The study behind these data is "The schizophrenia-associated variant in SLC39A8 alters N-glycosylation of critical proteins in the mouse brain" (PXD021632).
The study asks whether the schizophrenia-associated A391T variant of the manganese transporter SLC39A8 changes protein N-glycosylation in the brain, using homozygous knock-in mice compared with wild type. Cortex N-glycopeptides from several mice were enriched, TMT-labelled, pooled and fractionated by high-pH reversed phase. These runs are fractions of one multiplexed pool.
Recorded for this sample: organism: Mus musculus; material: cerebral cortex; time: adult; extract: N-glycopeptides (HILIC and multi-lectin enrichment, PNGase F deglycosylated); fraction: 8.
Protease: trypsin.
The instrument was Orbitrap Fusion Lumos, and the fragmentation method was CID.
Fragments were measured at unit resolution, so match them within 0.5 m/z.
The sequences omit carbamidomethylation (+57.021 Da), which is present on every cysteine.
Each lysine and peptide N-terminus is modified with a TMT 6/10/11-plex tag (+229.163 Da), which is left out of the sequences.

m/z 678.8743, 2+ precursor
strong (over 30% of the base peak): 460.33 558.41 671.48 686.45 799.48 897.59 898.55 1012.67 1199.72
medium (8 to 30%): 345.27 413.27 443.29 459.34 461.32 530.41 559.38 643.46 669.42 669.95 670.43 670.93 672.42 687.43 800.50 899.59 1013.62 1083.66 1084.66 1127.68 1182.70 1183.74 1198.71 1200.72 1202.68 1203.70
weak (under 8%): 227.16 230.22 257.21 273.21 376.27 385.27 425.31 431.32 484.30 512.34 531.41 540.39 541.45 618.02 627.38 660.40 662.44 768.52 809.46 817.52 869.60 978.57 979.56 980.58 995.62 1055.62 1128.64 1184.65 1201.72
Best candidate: DNVLPEWVR
Probability correct: 0.99
Monoisotopic mass: 1355.7400 Da
Matched intensity: 74%
Observed mass: 1355.734 Da
Cleavage: one end was not made by the enzyme
Order not fixed by the main ion series: none
Matched peaks: y2-NH3 (257.21); b1 (345.27); a2 (431.32); y3-NH3 (443.29); b2 (459.34); y3 (460.33); y3 isotope (461.32); a3 (530.41); b3-H2O (540.39); b3 (558.41); b3 isotope (559.38); a4 (643.46); y5-NH3 (669.42); precursor-H2O²⁺ (669.95); b4 (671.48); b4 isotope (672.42); y5 (686.45); y5 isotope (687.43); b5 (768.52); y6 (799.48); y6 isotope (800.50); a6 (869.60); b6 (897.59); y7 (898.55); y7 isotope (899.59); y8-NH3 (995.62); y8 (1012.67); y8 isotope (1013.62); a7 (1055.62); b7 (1083.66); b7 isotope (1084.66); b8 (1182.70); b8 isotope (1183.74)